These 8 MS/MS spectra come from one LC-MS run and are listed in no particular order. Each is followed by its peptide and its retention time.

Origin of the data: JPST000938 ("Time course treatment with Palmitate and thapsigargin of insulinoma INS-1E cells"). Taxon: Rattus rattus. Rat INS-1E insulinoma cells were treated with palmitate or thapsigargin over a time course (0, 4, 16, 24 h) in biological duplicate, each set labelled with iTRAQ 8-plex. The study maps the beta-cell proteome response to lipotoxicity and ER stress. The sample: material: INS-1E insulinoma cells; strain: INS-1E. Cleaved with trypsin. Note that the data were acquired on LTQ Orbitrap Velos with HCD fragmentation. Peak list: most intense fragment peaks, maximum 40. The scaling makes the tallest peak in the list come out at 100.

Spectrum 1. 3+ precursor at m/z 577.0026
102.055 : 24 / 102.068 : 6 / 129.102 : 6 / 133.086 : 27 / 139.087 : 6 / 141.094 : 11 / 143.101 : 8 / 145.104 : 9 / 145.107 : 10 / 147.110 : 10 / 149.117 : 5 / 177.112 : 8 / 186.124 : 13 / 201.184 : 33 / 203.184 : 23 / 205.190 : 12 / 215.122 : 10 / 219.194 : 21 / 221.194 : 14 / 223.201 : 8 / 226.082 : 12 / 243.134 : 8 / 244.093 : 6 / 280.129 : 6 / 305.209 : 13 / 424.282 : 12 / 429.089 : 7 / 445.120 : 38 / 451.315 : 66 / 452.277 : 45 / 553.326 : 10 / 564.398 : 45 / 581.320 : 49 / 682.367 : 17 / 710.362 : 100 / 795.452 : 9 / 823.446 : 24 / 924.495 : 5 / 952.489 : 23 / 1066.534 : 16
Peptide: [+304.2054]-FEELENVLK[+304.2054] (confidence 0.99)
Ion assignments:
y1: 451.32
y2: 564.40
b1: 452.28
b2: 581.32
b3: 710.36
b4: 823.45
b5: 952.49
b6: 1066.53
a1: 424.28
a2: 553.33
a3: 682.37
a4: 795.45
a5: 924.50
int(EN-H2O): 226.08
int(EL): 243.13
int(EN): 244.09
immonium E: 102.06
whole tag: 305.21
RT: 79.0 min

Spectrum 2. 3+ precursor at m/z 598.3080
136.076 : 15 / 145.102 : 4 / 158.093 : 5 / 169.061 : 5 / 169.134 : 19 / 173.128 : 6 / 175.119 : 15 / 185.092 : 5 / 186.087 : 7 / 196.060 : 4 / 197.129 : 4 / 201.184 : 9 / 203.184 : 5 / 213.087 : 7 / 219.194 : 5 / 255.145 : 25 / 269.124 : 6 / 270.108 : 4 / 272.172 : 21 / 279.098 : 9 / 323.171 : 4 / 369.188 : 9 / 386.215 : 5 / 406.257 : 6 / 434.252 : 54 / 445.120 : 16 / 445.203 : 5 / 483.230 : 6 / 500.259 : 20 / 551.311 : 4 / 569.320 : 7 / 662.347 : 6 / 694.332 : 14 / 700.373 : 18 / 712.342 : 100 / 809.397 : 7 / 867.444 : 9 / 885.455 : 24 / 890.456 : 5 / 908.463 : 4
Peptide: [+304.2054]-EYDPVGQTVNNPR (confidence 0.99)
Ion assignments:
y1: 175.12
y2: 272.17
y3: 386.22
y4: 500.26
y6: 700.37
y8: 885.46
b1: 434.25
b3: 712.34
b4: 809.40
b5: 908.46
y1-NH3: 158.09
y2-NH3: 255.15
y3-NH3: 369.19
y4-NH3: 483.23
y8-H2O: 867.44
b3-H2O: 694.33
b5-H2O: 890.46
a1: 406.26
a2: 569.32
int(PV-CO): 169.13
int(DP-CO): 185.09
int(GQ): 186.09
int(PV): 197.13
int(DP): 213.09
int(YD): 279.10
immonium Y: 136.08
RT: 42.0 min

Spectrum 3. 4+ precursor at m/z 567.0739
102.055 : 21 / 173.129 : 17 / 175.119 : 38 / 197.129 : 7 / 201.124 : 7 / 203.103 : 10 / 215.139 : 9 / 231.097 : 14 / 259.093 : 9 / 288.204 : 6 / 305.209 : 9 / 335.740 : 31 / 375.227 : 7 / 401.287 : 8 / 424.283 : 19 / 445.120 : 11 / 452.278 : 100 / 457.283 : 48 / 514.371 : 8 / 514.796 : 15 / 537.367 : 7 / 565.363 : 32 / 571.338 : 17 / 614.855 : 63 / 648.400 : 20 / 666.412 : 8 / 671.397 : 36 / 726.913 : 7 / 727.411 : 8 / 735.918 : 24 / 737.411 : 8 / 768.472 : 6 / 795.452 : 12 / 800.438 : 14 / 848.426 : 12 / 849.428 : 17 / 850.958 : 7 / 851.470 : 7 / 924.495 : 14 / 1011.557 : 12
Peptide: [+304.2054]-FLTEELSLDQDRIIIR (confidence 0.99)
Ion assignments:
y1: 175.12
y2: 288.20
y3: 401.29
y4: 514.37
y5^2: 335.74
y7^2: 457.28
y8^2: 514.80
y9^2: 571.34
y10^2: 614.86
y11^2: 671.40
y12^2: 735.92
y13^2: 800.44
y14^2: 850.96
b1: 452.28
b2: 565.36
b3: 666.41
b4: 795.45
b5: 924.50
y6-NH3: 768.47
y8-NH3: 1011.56
y12-H2O^2: 726.91
y12-NH3^2: 727.41
b3-H2O: 648.40
a1: 424.28
a2: 537.37
int(LS-CO): 173.13
int(LT-H2O): 197.13
int(LS): 201.12
int(TE-CO): 203.10
int(LT): 215.14
int(TE): 231.10
int(EE): 259.09
immonium E: 102.06
whole tag: 305.21
y14^2+i: 851.47
RT: 77.4 min

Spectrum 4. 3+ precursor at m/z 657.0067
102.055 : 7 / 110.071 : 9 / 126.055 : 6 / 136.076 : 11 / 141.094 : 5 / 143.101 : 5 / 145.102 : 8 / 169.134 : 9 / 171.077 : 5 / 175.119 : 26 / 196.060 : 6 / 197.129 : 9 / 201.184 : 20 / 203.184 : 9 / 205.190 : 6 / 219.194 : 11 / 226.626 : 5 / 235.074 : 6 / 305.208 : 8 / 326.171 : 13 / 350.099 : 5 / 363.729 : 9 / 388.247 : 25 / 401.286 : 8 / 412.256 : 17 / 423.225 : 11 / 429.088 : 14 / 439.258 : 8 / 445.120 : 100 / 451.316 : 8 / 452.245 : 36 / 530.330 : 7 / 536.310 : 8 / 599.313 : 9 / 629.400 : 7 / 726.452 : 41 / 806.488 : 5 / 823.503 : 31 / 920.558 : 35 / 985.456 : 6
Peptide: [+304.2054]-M[+15.9949]FTSM[+15.9949]DPPPVELIR (confidence 0.99)
Ion assignments:
y1: 175.12
y3: 401.29
y4: 530.33
y5: 629.40
y6: 726.45
y6^2: 363.73
y7: 823.50
y7^2: 412.26
y8: 920.56
b1: 452.25
b2: 599.31
b6-CH4SO: 985.46
int(PV-CO): 169.13
int(PV): 197.13
int(SM[+15.9949]): 235.07
int(PVE): 326.17
int(SM[+15.9949]D): 350.10
int(PPVE): 423.23
int(PVEL): 439.26
int(PPVEL): 536.31
immonium E: 102.06
whole tag: 305.21
RT: 65.1 min

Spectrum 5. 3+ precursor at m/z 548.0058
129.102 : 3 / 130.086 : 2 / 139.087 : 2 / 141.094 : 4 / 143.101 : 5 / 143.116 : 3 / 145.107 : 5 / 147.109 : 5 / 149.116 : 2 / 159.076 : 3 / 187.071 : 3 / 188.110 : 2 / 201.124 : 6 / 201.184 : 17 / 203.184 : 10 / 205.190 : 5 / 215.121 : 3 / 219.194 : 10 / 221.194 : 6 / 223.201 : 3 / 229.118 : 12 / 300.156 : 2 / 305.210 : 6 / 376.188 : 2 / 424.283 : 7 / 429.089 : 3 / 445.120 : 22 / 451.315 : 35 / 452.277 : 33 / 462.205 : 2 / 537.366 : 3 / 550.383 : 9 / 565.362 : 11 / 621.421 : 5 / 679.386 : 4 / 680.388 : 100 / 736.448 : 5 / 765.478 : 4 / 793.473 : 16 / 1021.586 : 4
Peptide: [+304.2054]-FLDIIDAVK[+304.2054] (confidence 0.99)
Ion assignments:
y1: 451.32
y2: 550.38
y3: 621.42
y4: 736.45
b1: 452.28
b2: 565.36
b3: 680.39
b4: 793.47
b6: 1021.59
a1: 424.28
a2: 537.37
a4: 765.48
int(DA-CO): 159.08
int(DA): 187.07
int(LD-CO): 201.12
int(LD): 229.12
int(IDA): 300.16
whole tag: 305.21
RT: 86.1 min

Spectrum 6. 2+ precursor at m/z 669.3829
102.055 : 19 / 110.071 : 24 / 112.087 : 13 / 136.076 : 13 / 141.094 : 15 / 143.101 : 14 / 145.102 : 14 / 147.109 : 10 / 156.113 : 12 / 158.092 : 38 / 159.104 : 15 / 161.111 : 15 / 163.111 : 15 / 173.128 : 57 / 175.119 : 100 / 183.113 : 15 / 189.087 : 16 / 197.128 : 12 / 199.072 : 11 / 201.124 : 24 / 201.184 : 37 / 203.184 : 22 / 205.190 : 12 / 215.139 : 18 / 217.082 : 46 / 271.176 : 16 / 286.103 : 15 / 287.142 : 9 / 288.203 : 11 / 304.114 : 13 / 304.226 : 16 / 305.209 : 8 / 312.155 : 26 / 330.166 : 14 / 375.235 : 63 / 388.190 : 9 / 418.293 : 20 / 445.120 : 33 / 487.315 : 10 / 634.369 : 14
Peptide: [+304.2054]-LSELTDSLR (confidence 0.99)
Ion assignments:
y1: 175.12
y2: 288.20
y3: 375.24
b1: 418.29
b3: 634.37
y1-NH3: 158.09
y2-NH3: 271.18
b2-H2O: 487.32
int(TDS-H2O): 286.10
int(TDS): 304.11
int(SEL-H2O): 312.16
int(SEL): 330.17
immonium E: 102.06
immonium R-NH3: 112.09
whole tag: 305.21
RT: 70.5 min

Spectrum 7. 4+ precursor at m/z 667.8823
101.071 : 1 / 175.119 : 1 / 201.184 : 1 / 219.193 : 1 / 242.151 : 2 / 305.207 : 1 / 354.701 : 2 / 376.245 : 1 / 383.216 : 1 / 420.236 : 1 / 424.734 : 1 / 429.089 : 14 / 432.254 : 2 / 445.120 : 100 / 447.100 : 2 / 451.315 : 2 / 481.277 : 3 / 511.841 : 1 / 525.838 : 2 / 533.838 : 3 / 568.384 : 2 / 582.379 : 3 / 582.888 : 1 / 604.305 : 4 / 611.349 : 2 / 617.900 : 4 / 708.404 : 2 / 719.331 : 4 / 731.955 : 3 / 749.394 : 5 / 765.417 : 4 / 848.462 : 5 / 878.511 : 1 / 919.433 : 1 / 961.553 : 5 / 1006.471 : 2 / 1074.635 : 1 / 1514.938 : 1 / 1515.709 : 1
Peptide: [+304.2054]-DVTEVLILQLFSQIGPC[+57.0215]K[+304.2054] (confidence 0.99)
Ion assignments:
y1: 451.32
y2: 611.35
y3: 708.40
y3^2: 354.70
y4: 765.42
y4^2: 383.22
y5: 878.51
b1: 420.24
b4: 749.39
b5: 848.46
b6: 961.55
b7: 1074.64
immonium Q: 101.07
whole tag: 305.21
RT: 96.4 min

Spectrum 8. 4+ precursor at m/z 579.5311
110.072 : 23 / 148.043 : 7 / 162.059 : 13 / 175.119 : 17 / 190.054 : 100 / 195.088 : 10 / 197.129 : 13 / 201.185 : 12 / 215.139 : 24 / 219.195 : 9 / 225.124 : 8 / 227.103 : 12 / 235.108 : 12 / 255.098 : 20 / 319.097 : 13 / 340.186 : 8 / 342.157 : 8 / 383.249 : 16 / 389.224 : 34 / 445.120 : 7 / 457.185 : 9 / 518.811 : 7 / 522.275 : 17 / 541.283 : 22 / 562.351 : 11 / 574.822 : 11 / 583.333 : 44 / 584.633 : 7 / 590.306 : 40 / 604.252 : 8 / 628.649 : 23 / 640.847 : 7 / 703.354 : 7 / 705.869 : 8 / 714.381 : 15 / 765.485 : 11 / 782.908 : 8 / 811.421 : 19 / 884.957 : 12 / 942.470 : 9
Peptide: [+42.0106]-M[+15.9949]ELDFGHFDERDK[+304.2054]ASR (confidence 0.99)
Ion assignments:
y1: 175.12
y4: 765.49
y4^2: 383.25
y6^2: 518.81
y7^2: 583.33
y7^3: 389.22
y8^2: 640.85
y9^2: 714.38
y10^2: 782.91
y10^3: 522.28
y11^2: 811.42
y11^3: 541.28
y12^2: 884.96
y12^3: 590.31
y13^2: 942.47
y13^3: 628.65
b1: 190.05
b2: 319.10
y7-NH3^2: 574.82
y9-NH3^2: 705.87
b2-CH4SO: 255.10
a1: 162.06
int(GH): 195.09
int(FGH): 342.16
int(DFGH): 457.19
immonium H: 110.07
RT: 54.8 min